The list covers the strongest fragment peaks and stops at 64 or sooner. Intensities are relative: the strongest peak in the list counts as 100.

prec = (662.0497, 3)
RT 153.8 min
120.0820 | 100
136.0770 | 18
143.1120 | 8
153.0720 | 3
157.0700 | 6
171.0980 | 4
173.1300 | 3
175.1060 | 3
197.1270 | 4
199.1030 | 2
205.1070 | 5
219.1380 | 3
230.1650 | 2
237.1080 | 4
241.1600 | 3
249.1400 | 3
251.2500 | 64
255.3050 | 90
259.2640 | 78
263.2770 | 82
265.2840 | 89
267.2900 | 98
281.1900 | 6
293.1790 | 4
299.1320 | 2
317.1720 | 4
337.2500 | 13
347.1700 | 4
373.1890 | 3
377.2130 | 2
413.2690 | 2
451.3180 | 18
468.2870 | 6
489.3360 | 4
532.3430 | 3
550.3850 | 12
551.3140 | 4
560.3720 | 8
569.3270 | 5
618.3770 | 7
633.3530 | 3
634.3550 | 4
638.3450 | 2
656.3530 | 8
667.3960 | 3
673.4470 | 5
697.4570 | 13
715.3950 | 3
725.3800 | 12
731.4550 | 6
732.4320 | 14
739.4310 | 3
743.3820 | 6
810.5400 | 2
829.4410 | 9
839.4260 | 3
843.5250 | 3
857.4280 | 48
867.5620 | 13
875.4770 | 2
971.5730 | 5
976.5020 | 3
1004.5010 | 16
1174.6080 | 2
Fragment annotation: immonium F (120.0820); immonium Y (136.0770); y1 (451.3180); b1 (468.2870); y2 (550.3850); b2-H2O (551.3140); b2 (569.3270); b3-H2O (638.3450); b3 (656.3530); y3 (697.4570); a4 (715.3950); b4-H2O (725.3800); b4 (743.3820); y4 (810.5400); a5 (829.4410); b5-H2O (839.4260); b5 (857.4280); y5 (867.5620); a6 (976.5020); b6 (1004.5010); b8 (1174.6080)
Putative peptide: [+304.2071]-YTSSNFIGLFVK[+304.2071]
Probability: 0.99
Formula: C82[13C]14H148N16[15N]4O24; Error: -2.7 ppm; Share of listed intensity explained: 32%; Cleavages seen: 11 of 11; Residues the ladder does not order: none

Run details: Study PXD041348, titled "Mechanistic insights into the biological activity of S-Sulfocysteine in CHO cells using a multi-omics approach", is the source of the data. Species of origin: Cricetulus griseus. Enzymatic digestion was performed using trypsin. Mass spectrometer: timsTOF Pro.